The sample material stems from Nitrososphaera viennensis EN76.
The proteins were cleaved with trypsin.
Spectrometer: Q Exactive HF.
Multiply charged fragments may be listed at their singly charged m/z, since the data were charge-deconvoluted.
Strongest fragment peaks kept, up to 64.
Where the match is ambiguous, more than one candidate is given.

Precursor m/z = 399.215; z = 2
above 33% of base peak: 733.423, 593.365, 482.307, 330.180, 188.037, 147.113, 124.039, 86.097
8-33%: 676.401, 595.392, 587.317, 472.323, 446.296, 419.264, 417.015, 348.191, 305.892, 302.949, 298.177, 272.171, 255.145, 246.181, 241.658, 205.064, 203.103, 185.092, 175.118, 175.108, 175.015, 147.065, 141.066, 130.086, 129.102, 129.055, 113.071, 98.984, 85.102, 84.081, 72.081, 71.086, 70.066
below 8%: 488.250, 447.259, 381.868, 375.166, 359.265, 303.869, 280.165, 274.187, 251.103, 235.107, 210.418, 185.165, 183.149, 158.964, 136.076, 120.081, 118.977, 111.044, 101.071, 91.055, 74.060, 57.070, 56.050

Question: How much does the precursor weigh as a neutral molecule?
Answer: 796.415 Da, which is the difference m/z − 1.00728 multiplied by 2.

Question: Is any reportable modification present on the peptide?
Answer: Yes. What should be reported: oxidation on M2.

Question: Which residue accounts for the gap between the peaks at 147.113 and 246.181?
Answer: A residue mass of 99.068, that of valine (V), matches the observed gap of 99.068.

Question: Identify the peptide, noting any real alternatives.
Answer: GM(ox)FSLVK, high, 99%

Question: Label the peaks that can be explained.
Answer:
ion	m/z
V immonium	72.081
K-NH3 immonium	84.081
L/I immonium	86.097
F immonium	120.081
y1-H2O+	129.102
y1-NH3+	130.086
b2-CH4SO+	141.066
y1+	147.113
b2+	205.064
y2+	246.181
internal FSL-H2O	330.180
internal FSL	348.191
y3+	359.265
b4-CH4SO+	375.166
y4+	446.296
internal FSLV	447.259
b5-CH4SO+	488.250
b6-CH4SO+	587.317
y5+	593.365
y6-CH4SO+	676.401

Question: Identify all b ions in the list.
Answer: b2.

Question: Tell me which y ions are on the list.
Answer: y1, y2, y3, y4 and y5.